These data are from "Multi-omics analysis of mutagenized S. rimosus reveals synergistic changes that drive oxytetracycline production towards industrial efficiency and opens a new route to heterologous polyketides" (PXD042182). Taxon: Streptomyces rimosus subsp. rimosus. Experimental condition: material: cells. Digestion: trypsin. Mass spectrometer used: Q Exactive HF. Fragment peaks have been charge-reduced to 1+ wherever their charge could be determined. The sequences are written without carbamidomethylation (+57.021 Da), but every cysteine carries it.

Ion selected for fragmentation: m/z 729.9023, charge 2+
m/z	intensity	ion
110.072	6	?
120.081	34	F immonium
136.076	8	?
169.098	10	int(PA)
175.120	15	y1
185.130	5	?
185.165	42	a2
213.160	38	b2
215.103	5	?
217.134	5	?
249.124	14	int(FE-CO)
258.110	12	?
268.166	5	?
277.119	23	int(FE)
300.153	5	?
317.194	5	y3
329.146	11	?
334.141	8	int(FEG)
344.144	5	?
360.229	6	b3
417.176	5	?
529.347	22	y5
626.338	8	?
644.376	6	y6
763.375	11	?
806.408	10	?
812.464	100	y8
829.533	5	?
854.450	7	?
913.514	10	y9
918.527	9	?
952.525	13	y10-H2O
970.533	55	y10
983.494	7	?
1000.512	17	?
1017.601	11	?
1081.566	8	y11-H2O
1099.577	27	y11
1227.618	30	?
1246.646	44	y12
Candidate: IVFEGTPADLVAAR [0.99]
Calculated mass: 1457.7878 Da
Explained intensity: 72%
Bond coverage: 9 of 13
Source protein: UvrABC system protein A (uvrA2, A0ABY3Z1G7)
Residues: 769-782
Species: Streptomyces rimosus
Neutral mass: 1457.790 Da